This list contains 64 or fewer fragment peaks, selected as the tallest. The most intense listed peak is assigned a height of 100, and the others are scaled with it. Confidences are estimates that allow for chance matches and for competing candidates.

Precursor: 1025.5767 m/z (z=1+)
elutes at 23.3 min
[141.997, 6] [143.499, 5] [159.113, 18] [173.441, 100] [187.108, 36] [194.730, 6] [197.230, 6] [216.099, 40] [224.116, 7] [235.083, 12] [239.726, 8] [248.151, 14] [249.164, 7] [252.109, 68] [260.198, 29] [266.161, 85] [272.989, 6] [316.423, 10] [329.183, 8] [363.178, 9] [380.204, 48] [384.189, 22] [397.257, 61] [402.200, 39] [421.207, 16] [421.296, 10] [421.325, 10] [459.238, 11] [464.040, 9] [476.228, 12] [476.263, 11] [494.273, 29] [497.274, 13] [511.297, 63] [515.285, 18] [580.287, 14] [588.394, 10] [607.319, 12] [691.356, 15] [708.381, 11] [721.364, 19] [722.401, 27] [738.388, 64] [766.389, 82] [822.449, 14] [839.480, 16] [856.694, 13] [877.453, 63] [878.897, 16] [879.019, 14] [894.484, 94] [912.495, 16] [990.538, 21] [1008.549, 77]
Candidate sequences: {"SVSQINHKL": 0.99}
Modified residues: none
Formula: C44H76N14O14
Calculated monoisotopic mass: 1024.5665 Da
Error: +2.8 ppm
Organism: Homo sapiens
Observed mass: 1024.569 Da
Ions assigned:
* 159.113 = a2
* 187.108 = b2
* 216.099 = SQ internal
* 224.116 = NH-CO internal
* 252.109 = NH internal
* 260.198 = y2
* 266.161 = HK internal
* 329.183 = SQI internal
* 380.204 = NHK internal
* 384.189 = b4-H2O
* 397.257 = y3
* 402.200 = b4
* 494.273 = y4-NH3
* 497.274 = b5-H2O
* 511.297 = y4
* 515.285 = b5
* 738.388 = a7
* 766.389 = b7
* 822.449 = y7-NH3
* 839.480 = y7
* 877.453 = b8-NH3
* 894.484 = b8
* 1008.549 = precursor-NH3

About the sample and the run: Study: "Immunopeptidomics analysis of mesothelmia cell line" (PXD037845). This sample is of Homo sapiens origin. The analysis was done without digesting the sample with a protease. Instrument used: Orbitrap Fusion.